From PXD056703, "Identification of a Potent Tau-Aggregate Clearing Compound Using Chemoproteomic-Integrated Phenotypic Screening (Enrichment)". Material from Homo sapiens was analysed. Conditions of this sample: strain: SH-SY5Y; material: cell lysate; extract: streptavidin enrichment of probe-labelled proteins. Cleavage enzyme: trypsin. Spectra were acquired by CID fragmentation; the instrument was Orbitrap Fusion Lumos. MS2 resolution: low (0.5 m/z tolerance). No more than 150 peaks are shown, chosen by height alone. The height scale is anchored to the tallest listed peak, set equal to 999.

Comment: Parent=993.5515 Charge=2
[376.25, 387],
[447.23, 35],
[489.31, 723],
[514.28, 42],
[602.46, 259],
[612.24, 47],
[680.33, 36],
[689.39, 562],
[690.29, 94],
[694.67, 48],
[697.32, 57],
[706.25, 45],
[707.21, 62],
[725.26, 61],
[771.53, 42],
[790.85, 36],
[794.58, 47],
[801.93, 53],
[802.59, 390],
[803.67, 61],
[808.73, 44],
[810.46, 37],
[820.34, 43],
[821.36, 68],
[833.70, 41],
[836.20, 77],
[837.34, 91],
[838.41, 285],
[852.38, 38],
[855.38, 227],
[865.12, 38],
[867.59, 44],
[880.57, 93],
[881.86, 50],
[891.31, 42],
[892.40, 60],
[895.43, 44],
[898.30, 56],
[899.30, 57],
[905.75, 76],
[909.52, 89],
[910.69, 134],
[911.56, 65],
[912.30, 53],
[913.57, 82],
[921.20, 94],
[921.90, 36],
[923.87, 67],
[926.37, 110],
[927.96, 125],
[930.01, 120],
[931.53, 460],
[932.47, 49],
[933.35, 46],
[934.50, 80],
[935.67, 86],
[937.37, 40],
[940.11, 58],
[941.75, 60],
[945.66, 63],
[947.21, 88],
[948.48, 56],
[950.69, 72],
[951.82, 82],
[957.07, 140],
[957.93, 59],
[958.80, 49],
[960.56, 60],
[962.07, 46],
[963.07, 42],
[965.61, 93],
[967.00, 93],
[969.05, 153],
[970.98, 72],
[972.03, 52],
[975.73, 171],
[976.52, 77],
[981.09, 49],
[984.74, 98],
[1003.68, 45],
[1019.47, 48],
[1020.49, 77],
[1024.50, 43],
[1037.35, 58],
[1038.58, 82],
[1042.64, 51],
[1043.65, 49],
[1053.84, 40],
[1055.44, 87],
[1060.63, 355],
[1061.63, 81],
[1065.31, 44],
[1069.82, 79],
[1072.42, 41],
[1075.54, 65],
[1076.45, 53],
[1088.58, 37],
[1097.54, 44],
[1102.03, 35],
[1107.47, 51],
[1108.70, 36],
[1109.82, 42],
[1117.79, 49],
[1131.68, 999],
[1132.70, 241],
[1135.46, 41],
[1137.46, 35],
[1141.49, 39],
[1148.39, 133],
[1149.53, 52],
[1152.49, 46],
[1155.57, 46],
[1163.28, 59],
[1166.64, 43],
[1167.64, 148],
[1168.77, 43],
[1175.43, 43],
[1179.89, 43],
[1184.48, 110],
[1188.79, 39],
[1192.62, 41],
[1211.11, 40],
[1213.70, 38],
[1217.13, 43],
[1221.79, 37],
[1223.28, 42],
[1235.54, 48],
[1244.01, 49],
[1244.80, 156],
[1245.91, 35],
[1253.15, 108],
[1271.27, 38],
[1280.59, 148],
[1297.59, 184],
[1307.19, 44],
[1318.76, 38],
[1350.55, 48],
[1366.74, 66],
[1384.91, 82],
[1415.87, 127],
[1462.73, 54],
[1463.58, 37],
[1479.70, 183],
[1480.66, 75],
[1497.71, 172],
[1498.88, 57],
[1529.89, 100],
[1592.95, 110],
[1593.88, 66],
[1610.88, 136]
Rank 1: LLDDNGNIAEELSILK(+229.16) (confidence 0.99)
Formula: C84[13C]4H149N20[15N]O30 | Monoisotopic mass: 1985.0884 Da | Mass error: +0.0 ppm | Share of listed intensity explained: 51% | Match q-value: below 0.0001 | Protein: Selenoprotein F (SELENOF, O60613) | Protein's organism: Homo sapiens | Order not fixed by the main ion series: G6-N7
Peak identities: 376.25 (y1), 489.31 (y2), 602.46 (y3), 689.39 (y4), 802.59 (y5), 931.53 (y6), 1060.63 (y7), 1131.68 (y8), 1244.80 (y9), 1415.87 (y11), 1529.89 (y12), 880.57 (y14 2+), 855.38 (b8), 926.37 (b9), 1055.44 (b10), 1184.48 (b11), 1297.59 (b12), 1497.71 (b14), 1610.88 (b15), 913.57 (y6-H2O), 1042.64 (y7-H2O), 725.26 (b7-NH3), 837.34 (b8-H2O), 838.41 (b8-NH3), 1280.59 (b12-NH3), 1479.70 (b14-H2O), 984.74 (prec-H2O 2+), 690.29 (y4 isotope), 803.67 (y5 isotope), 932.47 (y6 isotope), 1061.63 (y7 isotope), 1132.70 (y8 isotope), 1245.91 (y9 isotope), 1498.88 (b14 isotope)